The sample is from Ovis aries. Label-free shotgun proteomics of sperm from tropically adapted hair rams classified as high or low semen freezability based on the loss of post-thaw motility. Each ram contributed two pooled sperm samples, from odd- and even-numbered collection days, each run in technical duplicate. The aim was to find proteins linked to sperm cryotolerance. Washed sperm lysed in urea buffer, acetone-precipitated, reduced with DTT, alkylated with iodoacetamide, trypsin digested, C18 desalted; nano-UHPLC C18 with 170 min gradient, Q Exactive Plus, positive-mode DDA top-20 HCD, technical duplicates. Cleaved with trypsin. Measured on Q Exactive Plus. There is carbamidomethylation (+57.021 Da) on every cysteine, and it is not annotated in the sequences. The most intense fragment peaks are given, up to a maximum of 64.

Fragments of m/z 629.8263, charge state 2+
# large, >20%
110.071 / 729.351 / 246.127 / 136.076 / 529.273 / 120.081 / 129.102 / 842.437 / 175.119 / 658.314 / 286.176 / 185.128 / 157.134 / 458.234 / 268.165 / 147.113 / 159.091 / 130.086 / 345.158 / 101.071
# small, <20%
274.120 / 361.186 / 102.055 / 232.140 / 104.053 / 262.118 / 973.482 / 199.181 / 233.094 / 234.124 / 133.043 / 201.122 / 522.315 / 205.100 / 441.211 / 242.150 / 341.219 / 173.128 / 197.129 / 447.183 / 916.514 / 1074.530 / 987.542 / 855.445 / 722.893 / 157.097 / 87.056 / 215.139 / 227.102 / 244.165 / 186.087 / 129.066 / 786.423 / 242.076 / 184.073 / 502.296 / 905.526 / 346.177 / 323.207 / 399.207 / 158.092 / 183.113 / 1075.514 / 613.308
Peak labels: 175.119: y1 +R, 232.140: y2 +G, 361.186: y3 +E, 458.234: y4 +P, 529.273: y5 +A, 658.314: y6 +E, 729.351: y7 +A, 842.437: y8 +L, 973.482: y9 +M, 1074.530: y10 +T, 185.128: b2 +AL, 286.176: b3 +T, 158.092: y1-NH3, 441.211: y4-NH3, 268.165: b3-H2O, 399.207: b4-H2O, 157.134: a2, 346.177: int LTM, 102.055: imm. E, 104.053: imm. M
Peptide candidates:
#1 ALTMLAEAPEGR (prob. 99%)
Formula: C53H91N15O18S
Calculated mass: 1257.6387 Da
Explained intensity: 40%
Bonds covered: 10 of 11
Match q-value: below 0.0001
Protein match: Radial spoke head 14 homolog (JEQ12_007544, A0A835ZY25)
Organism: Ovis aries
Measured neutral mass: 1257.638 Da
Order not shown by the fragments: A1-L2